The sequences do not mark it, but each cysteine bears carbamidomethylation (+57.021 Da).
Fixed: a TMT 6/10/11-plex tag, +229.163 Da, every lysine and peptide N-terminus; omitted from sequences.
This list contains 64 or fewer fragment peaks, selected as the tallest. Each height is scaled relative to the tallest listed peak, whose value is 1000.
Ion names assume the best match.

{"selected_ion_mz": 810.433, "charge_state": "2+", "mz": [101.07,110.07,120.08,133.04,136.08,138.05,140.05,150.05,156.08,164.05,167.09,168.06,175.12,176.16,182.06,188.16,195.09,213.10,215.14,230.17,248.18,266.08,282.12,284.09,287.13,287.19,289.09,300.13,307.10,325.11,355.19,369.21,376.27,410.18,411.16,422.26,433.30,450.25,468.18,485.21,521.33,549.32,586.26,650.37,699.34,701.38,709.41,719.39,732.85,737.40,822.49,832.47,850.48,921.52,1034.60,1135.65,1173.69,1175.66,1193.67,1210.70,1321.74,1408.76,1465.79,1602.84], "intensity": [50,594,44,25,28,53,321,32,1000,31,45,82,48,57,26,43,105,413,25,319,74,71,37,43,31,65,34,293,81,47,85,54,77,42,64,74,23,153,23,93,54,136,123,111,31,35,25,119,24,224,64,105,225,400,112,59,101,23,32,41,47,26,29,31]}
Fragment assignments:
y1 156.08
y2 213.10
y3 300.13
y5 485.21
y6 586.26
y7 699.34
b1 287.19
b2 450.25
b3 549.32
b4 650.37
b5 737.40
b6 850.48
b7 921.52
b8 1034.60
b9 1135.65
y2-H2O 195.09
y3-H2O 282.12
y4-H2O 410.18
y4-NH3 411.16
y5-NH3 468.18
b5-H2O 719.39
b6-H2O 832.47
a2 422.26
a3 521.33
a5 709.41
a6 822.49
internal IT 215.14
internal TGQ 287.13
imm. Q 101.07
imm. H 110.07
imm. Y 136.08
intact tag 230.17
Candidates, best first:
  GYVTSLAITGQSGH (99%)
Modified residues: only the fixed ones; Chemical formula: C68[13C]4H115N18[15N]O23; Protein match: G domain-containing protein (NEMVEDRAFT_v1g198845, A7RLH3); Protein positions: 56-69; Taxon: Nematostella vectensis; Cleavage: one end was not made by the enzyme; Order taken from the database: G10-Q11

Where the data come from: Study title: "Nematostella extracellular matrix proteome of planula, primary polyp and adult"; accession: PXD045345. The sample was obtained from Nematostella vectensis. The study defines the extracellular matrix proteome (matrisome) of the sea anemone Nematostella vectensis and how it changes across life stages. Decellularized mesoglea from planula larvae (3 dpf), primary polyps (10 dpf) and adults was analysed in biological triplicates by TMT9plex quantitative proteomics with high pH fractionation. The sample: material: decellularized mesoglea (extracellular matrix). Enzymatic digestion was performed using trypsin. Data were collected on Q Exactive.